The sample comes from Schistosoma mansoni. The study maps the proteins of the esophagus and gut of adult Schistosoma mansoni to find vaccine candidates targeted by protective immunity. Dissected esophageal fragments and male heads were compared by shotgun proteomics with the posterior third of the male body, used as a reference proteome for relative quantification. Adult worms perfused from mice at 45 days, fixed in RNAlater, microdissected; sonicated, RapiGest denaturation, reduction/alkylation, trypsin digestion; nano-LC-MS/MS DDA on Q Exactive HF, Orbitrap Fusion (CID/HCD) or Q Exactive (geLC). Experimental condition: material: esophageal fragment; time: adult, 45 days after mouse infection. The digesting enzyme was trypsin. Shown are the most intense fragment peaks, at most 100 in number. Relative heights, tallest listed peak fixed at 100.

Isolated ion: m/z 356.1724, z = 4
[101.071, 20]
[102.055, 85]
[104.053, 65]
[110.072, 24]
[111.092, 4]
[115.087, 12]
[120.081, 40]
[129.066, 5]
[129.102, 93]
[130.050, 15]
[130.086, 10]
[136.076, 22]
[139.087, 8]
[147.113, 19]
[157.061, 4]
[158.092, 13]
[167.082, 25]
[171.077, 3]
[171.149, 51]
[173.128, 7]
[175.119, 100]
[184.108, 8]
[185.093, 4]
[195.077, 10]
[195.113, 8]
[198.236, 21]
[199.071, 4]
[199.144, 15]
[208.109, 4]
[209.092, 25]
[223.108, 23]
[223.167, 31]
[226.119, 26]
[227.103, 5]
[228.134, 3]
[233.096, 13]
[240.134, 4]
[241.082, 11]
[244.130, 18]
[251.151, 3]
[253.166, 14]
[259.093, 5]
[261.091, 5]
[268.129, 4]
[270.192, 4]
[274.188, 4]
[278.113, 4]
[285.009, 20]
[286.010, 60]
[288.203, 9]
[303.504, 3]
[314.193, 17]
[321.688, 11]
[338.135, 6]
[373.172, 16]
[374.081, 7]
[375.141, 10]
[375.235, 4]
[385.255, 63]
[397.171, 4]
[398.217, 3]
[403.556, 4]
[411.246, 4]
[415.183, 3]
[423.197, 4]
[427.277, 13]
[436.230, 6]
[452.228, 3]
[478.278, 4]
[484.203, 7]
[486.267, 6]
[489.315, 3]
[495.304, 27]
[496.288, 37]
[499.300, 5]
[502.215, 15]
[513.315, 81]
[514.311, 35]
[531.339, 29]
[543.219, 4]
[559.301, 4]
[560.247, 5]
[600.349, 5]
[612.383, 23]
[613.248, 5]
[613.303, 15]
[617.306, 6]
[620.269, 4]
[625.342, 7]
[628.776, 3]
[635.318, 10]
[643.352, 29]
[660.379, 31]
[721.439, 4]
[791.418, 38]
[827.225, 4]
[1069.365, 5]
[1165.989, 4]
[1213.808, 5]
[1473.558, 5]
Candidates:
* DKEEEMESLRR (highly likely)
Monoisotopic mass: 1420.6616 Da
Matched intensity: 34%
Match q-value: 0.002
Source protein: Paramyosin (A0A3Q0KEE5)
Protein positions: 497-507
Observed mass: 1420.660 Da
Peak labels: 175.12 is y1, 102.06 is immonium E, 104.05 is immonium M, 791.42 is y6, 514.31 is y4-NH3, 660.38 is y5, 531.34 is y4, 643.35 is y5-NH3, 226.12 is b2-H2O, 244.13 is b2, 314.19 is y2-NH3, 373.17 is b3, 502.22 is b4, 158.09 is y1-NH3, 427.28 is y3-NH3, 321.69 is y5-H2O++, 484.20 is b4-H2O, 486.27 is internal ESLR, 613.25 is b5-H2O, 227.10 is b2-NH3